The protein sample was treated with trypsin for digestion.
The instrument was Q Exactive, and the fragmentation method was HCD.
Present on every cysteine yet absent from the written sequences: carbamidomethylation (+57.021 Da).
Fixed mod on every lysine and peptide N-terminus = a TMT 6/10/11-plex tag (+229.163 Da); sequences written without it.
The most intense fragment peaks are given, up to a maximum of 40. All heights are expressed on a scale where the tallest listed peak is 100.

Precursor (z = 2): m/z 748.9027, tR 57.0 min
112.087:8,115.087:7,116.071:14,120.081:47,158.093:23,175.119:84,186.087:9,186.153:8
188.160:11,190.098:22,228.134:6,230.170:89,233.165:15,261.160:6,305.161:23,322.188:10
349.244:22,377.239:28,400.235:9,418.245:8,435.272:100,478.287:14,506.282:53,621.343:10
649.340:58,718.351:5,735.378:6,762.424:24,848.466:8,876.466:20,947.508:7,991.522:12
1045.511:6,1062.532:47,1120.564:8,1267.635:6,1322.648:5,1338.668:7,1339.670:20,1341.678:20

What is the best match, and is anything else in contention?
FEE[+14.0157]LNADLFR, probability 90%

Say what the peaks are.
imm R-NH3 at 112.087; imm F at 120.081; y1-NH3 at 158.093; y1 at 175.119; internal-NA at 186.087; internal-LN at 228.134; intact tag at 230.170; internal-LF-CO at 233.165; internal-LF at 261.160; y2-NH3 at 305.161; y2 at 322.188; a1 at 349.244; b1 at 377.239; y3-NH3 at 418.245; y3 at 435.272; a2 at 478.287; b2 at 506.282; b3 at 649.340; y6-NH3 at 718.351; y6 at 735.378; b4 at 762.424; y7 at 848.466; b5 at 876.466; b6 at 947.508; y8 at 991.522; b7-NH3 at 1045.511; b7 at 1062.532; y9 at 1120.564

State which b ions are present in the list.
b1, b2, b3, b4, b5, b6 and b7.

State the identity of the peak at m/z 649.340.
The annotation at m/z 649.340 is b3, which stands for the first 3 residues (FEE), charge 1+.

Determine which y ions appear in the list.
y1, y2, y3, y6, y7, y8 and y9.

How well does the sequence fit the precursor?
Error in ppm: +2.3 (calculated m/z 748.9010).